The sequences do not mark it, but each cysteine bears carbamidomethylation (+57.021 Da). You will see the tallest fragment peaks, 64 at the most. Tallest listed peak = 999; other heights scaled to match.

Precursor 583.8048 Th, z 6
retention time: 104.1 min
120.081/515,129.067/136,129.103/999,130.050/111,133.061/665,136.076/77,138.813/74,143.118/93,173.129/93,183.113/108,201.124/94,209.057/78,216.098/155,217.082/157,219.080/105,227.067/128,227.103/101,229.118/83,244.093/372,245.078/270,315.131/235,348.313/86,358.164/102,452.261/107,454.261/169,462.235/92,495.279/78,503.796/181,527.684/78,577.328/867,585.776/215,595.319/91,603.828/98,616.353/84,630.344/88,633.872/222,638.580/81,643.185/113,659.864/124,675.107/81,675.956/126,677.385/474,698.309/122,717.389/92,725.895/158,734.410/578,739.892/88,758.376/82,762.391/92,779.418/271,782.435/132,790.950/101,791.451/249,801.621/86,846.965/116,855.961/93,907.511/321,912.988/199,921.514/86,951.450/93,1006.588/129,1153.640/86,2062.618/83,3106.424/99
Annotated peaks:
616.353: y5
779.418: y6
907.511: y7
454.261: y7^2
1006.588: y8
503.796: y8^2
1153.640: y9
577.328: y9^2
633.872: y10^2
677.385: y11^2
734.410: y12^2
790.950: y13^2
912.988: y15^2
244.093: b2
315.131: b3
758.376: b7
129.067: y1-H2O
130.050: y1-NH3
762.391: y6-NH3
495.279: y8-NH3^2
725.895: y12-NH3^2
782.435: y13-NH3^2
846.965: y14-NH3^2
227.067: b2-NH3
216.098: a2
173.129: internal-SL-CO
183.113: internal-SL-H2O
201.124: internal-SL
217.082: internal-SE
219.080: internal-MS
229.118: internal-LD
245.078: internal-DE
358.164: internal-LDE
462.235: internal-NSLF
120.081: imm(F)
136.076: imm(Y)
Rank 1: DQAVKSEMSKLNTQLDELNSLFVKYNRKAQ - 0.90
Modifications: none | Molecular formula: C151H249N43O50S | Precursor mass error: -3.8 ppm | Share of listed intensity explained: 62% | Observed mass: 3496.785 Da | Order not fixed by the main ion series: D1-Q2, V4-E7, M8-L15, D16-E17, N26-Q30

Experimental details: Digested with Asp-N. Instrument: Orbitrap Exploris 480, HCD.